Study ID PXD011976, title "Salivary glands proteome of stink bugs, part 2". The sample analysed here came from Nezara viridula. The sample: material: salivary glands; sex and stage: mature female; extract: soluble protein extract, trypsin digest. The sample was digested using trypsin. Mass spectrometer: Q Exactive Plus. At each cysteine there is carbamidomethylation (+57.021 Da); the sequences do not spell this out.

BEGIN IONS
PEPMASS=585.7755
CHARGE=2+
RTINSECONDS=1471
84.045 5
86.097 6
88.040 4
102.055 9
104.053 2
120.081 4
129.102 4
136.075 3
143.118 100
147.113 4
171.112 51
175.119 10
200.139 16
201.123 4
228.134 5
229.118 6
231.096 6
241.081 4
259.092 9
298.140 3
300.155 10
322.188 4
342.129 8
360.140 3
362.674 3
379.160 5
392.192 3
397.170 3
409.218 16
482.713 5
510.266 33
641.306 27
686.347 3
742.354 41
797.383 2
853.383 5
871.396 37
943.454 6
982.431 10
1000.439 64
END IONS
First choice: AVEETMTSFR, probability 99%
Chemical formula: C49H79N13O18S
Theoretical neutral mass: 1169.5387 Da
Explained intensity: 87%
Cleavages seen: 8 of 9
Source protein: Delta-aminolevulinic acid dehydratase (NEZAVI_LOCUS11759, A0A9P0MTT7)
Residues: 303-312
Observed mass: 1169.536 Da
Residues the ladder does not order: A1-V2
What each peak is:
immonium E-18	84.05
immonium E	102.06
immonium M	104.05
immonium F	120.08
a2	143.12
b2	171.11
y1	175.12
internal VE-28	201.12
internal VE	229.12
internal ET	231.10
internal EE-18	241.08
internal EE	259.09
b3	300.16
y2	322.19
internal EET-18	342.13
internal EET	360.14
y6-18^2	362.67
y3-17	392.19
y3	409.22
y4	510.27
y5	641.31
y6	742.35
y7-18	853.38
y7	871.40
y8-18	982.43
y8	1000.44